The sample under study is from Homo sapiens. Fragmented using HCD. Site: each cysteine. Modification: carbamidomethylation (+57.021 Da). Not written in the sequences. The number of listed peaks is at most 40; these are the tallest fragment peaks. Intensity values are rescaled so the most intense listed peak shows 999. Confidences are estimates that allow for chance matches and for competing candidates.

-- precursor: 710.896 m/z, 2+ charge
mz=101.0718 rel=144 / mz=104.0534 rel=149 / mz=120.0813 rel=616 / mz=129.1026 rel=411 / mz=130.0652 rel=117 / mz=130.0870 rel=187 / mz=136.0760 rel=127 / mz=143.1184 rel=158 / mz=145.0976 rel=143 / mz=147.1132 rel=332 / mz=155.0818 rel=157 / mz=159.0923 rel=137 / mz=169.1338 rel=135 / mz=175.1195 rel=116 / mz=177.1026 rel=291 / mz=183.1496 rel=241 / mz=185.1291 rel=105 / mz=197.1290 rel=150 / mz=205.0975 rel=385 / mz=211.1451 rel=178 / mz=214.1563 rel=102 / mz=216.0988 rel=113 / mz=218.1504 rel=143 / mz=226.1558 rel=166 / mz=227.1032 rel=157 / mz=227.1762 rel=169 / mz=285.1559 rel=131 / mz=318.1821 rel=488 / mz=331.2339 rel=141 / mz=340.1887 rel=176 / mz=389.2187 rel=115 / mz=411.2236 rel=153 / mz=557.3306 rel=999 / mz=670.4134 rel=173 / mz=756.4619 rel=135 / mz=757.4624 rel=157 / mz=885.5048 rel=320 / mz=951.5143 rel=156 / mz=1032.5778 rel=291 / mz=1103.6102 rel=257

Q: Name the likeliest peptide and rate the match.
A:
#1 GFIAFSQIPELAK (confidence 0.99)

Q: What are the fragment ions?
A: 101.0718 = Imm-Q, 120.0813 = Imm-F, 129.1026 = y1-18, 130.0870 = y1-17, 147.1132 = y1, 177.1026 = a2, 183.1496 = internal IP-28, 185.1291 = internal IA, 205.0975 = b2, 211.1451 = internal IP, 216.0988 = internal SQ, 218.1504 = y2, 227.1032 = internal PE, 318.1821 = b3, 331.2339 = y3, 340.1887 = internal IPE, 389.2187 = b4, 411.2236 = internal PELA, 557.3306 = y5, 670.4134 = y6, 885.5048 = y8, 1032.5778 = y9, 1103.6102 = y10

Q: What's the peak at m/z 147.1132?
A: The signal at m/z 147.1132 is annotated y1: the last residue (K), charge 1+.

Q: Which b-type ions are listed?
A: b2, b3 and b4.

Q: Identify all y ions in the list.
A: y1, y2, y3, y5, y6, y8, y9 and y10.

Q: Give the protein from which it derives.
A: Lysosomal acid lipase/cholesteryl ester hydrolase (LIPA, P38571), residues 180 to 192.